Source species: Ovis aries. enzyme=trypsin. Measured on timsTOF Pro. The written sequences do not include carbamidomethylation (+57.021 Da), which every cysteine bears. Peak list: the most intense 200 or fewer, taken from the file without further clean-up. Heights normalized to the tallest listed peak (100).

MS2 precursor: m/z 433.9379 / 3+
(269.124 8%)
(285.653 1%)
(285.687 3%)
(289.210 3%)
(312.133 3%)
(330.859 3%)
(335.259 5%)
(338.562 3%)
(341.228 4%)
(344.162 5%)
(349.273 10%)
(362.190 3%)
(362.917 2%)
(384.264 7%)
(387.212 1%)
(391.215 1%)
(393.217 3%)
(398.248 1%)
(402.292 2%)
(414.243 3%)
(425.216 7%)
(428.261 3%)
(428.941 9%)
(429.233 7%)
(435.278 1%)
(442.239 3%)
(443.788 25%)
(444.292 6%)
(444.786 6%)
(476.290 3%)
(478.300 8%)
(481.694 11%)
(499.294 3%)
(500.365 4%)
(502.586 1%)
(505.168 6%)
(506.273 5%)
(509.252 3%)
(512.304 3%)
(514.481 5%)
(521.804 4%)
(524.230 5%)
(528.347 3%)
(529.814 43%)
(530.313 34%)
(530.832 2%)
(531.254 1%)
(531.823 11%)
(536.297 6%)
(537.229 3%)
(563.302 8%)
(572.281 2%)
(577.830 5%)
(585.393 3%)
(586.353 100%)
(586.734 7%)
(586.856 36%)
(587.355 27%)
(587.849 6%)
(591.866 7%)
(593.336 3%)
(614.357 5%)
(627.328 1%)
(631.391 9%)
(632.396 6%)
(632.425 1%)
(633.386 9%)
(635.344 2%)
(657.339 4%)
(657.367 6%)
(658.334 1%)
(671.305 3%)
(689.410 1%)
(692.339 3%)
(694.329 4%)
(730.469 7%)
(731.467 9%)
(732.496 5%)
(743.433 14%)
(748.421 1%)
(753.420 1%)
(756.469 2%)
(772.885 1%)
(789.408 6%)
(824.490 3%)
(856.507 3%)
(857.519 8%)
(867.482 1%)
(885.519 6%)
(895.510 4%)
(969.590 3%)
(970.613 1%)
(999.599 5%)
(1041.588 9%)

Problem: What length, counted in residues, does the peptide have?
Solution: Length: 11 residues.

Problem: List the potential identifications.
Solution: KIGDRVMVLIR
Confidence: secure

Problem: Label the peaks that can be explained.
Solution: y10++ 586.353, y9++ 529.814, y10++ M+1 586.856, y9++ M+1 530.313, y10++ M+2 587.355, y7++ 443.788, y5 631.391, y9-NH3 1041.588, y3-NH3 384.264, y6 730.469, y7++ M+1 444.292, y5 M+1 632.396, y10-NH3++ 577.830, y4 500.365, b4 414.243, internal IGDR 442.239, parent-NH3+++ 428.261

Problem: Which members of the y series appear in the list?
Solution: y4, y5, y6, y7, y9 and y10.

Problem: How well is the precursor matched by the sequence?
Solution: The deviation from the calculated m/z of 433.9358 is +4.8 ppm.

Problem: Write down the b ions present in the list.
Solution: b4.

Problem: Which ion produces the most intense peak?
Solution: What appears at m/z 586.353 is y10++, namely the last 10 residues (IGDRVMVLIR), charge 2+.